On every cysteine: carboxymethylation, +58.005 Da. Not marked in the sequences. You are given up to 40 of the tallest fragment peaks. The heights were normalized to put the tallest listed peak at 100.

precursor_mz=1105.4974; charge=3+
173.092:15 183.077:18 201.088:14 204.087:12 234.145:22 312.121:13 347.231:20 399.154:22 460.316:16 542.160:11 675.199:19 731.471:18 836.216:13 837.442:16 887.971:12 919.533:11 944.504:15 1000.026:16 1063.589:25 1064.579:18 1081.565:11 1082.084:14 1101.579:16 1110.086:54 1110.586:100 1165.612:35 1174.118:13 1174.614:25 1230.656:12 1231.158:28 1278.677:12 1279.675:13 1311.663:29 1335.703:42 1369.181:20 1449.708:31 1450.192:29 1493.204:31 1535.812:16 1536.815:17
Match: EAESCDCLQ[Deamidated]GFQLTHSLGGGTGSGMGTLLISK - toss-up; EAESCDCLQGFQ[Deamidated]LTHSLGGGTGSGMGTLLISK - long shot
The fragments leave the site open.
Precursor neutral mass: 3313.470 Da
Fragment assignments (top candidate): 173.092 is a2 | 183.077 is b2-H2O | 201.088 is b2 | 234.145 is y2 | 312.121 is b3-H2O | 347.231 is y3 | 399.154 is b4-H2O | 460.316 is y4 | 675.199 is b6-H2O | 731.471 is y7 | 836.216 is b7-H2O | 919.533 is y9 | 1063.589 is y11 | 1081.565 is y22²⁺ | 1101.579 is y23-NH3²⁺ | 1110.086 is y23²⁺ | 1110.586 is y23²⁺ M+1 | 1165.612 is y24-H2O²⁺ | 1174.614 is y24²⁺ | 1231.158 is y25²⁺ | 1278.677 is y14 | 1279.675 is y14 M+1 | 1311.663 is y26²⁺ | 1335.703 is y15 | 1369.181 is y27²⁺ | 1449.708 is y28²⁺ | 1493.204 is y29²⁺ | 1535.812 is y17 | 1536.815 is y17 M+1

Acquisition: Source species: Sus scrofa. Sample conditions: material: vocal fold; treatment: decellularized. Peptides were produced with trypsin as the protease. The spectra were recorded on Orbitrap Fusion.